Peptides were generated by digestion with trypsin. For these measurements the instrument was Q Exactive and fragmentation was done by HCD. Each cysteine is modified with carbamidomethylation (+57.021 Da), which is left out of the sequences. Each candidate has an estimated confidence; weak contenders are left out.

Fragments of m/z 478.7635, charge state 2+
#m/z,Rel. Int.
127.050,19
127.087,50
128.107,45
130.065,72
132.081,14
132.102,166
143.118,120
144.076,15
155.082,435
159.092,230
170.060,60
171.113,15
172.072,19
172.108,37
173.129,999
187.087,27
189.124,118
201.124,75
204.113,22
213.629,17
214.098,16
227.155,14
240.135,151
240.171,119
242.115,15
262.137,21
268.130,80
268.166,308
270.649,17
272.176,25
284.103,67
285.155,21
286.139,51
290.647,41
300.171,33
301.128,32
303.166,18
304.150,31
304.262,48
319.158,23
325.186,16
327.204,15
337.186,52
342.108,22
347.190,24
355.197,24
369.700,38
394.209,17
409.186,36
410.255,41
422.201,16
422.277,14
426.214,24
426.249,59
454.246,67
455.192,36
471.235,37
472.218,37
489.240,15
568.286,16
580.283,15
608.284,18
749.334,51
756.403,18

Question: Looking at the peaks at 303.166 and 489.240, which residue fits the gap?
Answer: Peak-to-peak difference 186.074; matches tryptophan (W), residue mass 186.079.

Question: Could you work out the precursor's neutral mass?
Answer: The expression (m/z − 1.00728) × 2 evaluates to 955.512 Da.

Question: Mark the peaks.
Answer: 132.10 y1, 189.12 y2, 303.17 y3, 489.24 y4, 756.40 y7, 201.12 b2, 355.20 b4, 171.11 y2-H2O, 285.16 y3-H2O, 286.14 y3-NH3, 471.24 y4-H2O, 472.22 y4-NH3, 337.19 b4-H2O, 173.13 a2, 327.20 a4, 127.09 internal PG-CO, 144.08 internal NG-CO, 155.08 internal PG, 172.07 internal NG, 268.17 internal LPG, 272.18 internal IW-CO, 300.17 internal IW, 301.13 internal WN, 454.25 internal PGIW, 568.29 internal PGIWN, 159.09 W immonium

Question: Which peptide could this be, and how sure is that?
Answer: SLPGIWNGL - secure, 99%

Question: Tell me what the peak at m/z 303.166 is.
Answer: m/z 303.166 is identified as y3, representing the last 3 residues (NGL), charge 1+.

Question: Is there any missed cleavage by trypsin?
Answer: No.

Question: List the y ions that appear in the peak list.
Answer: y1, y2, y3, y4 and y7.